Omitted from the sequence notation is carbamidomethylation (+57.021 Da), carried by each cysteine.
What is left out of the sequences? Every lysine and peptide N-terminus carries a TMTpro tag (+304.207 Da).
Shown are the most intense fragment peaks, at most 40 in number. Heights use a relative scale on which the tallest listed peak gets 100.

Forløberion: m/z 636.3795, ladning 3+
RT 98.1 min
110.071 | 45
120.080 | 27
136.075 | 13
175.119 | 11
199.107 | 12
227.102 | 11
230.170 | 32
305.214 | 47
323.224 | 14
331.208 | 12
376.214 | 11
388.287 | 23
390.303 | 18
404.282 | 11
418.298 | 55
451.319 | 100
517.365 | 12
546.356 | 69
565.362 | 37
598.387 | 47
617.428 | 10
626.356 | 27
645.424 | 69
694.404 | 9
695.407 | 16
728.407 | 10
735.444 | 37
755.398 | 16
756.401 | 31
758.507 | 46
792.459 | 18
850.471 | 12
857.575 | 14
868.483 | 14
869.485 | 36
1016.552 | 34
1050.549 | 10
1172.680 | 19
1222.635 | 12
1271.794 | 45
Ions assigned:
| m/z | ion |
|---|---|
| 451.319 | y1+ |
| 598.387 | y2+ |
| 735.444 | y3+ |
| 850.471 | y4+ |
| 1050.549 | y6+ |
| 418.298 | b1+ |
| 546.356 | b2+ |
| 645.424 | b3+ |
| 758.507 | b4+ |
| 857.575 | b5+ |
| 1172.680 | b8+ |
| 390.303 | a1+ |
| 617.428 | a3+ |
| 110.071 | Imm-H |
| 120.080 | Imm-F |
| 305.214 | intact tag |
Candidate: IQVLVEADHFK
Confidence: very strong, 99%
Formula: C76[13C]14H145N17[15N]4O23
Calculated mass: 1906.1173 Da
Precursor mass error: -0.3 ppm
Matched intensity: 57%
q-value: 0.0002
Residues the ladder does not order: E6-A7

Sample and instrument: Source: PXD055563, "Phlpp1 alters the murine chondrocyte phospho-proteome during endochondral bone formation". Sample from Mus musculus. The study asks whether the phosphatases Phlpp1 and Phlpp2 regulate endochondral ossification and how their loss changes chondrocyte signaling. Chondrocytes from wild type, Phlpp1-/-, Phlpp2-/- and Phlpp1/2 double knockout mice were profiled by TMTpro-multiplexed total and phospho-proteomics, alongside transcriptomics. The sample: material: chondrocytes; extract: total protein (unenriched); fraction: 02. Protein cleavage by trypsin. Acquisition was done on Orbitrap Fusion Lumos.